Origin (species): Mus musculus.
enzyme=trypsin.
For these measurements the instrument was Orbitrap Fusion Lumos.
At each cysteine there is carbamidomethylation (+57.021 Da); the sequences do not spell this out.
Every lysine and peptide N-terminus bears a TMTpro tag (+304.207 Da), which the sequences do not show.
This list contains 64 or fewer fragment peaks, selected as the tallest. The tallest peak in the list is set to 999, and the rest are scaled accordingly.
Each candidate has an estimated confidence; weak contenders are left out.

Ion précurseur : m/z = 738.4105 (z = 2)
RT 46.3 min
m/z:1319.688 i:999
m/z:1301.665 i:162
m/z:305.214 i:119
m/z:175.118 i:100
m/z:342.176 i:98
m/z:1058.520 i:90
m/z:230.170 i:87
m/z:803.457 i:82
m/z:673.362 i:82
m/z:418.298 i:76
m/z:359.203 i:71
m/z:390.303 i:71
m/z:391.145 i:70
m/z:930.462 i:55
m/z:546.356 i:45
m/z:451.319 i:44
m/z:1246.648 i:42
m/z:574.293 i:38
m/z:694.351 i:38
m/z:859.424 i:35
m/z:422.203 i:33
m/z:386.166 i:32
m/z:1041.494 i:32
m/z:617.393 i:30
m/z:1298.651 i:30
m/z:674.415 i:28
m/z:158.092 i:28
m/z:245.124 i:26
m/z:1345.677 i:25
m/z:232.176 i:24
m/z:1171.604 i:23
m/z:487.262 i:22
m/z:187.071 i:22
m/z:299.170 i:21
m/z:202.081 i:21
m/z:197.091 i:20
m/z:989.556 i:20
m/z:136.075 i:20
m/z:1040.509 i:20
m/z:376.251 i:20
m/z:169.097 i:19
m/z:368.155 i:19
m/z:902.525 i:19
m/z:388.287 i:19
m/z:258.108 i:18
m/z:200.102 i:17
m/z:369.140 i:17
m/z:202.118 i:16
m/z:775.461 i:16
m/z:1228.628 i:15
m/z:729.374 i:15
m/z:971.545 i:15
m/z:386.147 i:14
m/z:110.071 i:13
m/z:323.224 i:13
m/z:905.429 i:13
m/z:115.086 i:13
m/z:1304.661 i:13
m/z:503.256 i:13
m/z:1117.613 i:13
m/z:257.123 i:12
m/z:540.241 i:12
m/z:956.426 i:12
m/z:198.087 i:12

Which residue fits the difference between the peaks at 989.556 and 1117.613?
Taking the difference yields 128.057, in agreement with glutamine (Q), residue mass 128.059.

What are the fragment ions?
| m/z | ion |
|---|---|
| 175.118 | y1 +R |
| 359.203 | y3 +PS |
| 487.262 | y4 +Q |
| 574.293 | y5 +S |
| 673.362 | y6 +V |
| 859.424 | y8 +GE |
| 930.462 | y9 +A |
| 1058.520 | y10 +Q |
| 418.298 | b1 +I |
| 546.356 | b2 +Q |
| 617.393 | b3 +A |
| 674.415 | b4 +G |
| 803.457 | b5 +E |
| 902.525 | b6 +V |
| 989.556 | b7 +S |
| 1117.613 | b8 +Q |
| 158.092 | y1-NH3 |
| 245.124 | y2-NH3 |
| 342.176 | y3-NH3 |
| 1040.509 | y10-H2O |
| 1041.494 | y10-NH3 |
| 971.545 | b7-H2O |
| 390.303 | a1 |
| 775.461 | a5 |
| 257.123 | internal-QAG |
| 258.108 | internal-AGE |
| 386.166 | internal-QAGE |
| 305.214 | tag ion |

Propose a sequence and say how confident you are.
IQAGEVSQPSR - firm, 99%

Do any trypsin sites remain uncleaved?
None present.

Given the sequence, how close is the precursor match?
With a calculated m/z of 738.4105, the error comes to 0.0 ppm.

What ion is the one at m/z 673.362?
The peak at m/z 673.362 is y6: the last 6 residues (VSQPSR), charge 1+.

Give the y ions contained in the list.
y1, y3, y4, y5, y6, y8, y9 and y10.